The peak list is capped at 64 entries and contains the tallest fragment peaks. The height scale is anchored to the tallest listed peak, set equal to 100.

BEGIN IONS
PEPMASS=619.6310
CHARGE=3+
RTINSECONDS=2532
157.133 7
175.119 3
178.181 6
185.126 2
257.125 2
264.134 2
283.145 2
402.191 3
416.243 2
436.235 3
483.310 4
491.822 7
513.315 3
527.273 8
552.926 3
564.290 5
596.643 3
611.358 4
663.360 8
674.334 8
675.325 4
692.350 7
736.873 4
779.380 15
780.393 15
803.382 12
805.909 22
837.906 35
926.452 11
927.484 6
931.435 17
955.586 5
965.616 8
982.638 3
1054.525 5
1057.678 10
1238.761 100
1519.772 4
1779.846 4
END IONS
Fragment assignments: {"175.119": "y1", "264.134": "b4++", "402.191": "b6++", "436.235": "y3", "527.273": "b4", "564.290": "y4", "674.334": "b5", "675.325": "y5-NH3", "692.350": "y5", "779.380": "y6", "803.382": "b6", "926.452": "y7", "931.435": "b7", "1054.525": "y8"}
Call: RQNQFEQFSQQFNR
Est. probability: 99%
Other possibilities: n/a
Mods: none | Calculated mass: 1855.8714 Da | Explained intensity: 28% | Backbone bonds with an ion: 9 of 13 | Order not fixed by the main ion series: R1-Q4, F12-N13

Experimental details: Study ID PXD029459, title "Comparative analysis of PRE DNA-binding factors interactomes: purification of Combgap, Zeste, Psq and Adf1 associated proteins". Derived from Drosophila melanogaster. Sample details: strain: S2 cells; material: nuclear extract; extract: immunoprecipitation eluate. Peptides were generated by digestion with trypsin. Data were collected on Orbitrap Fusion Lumos.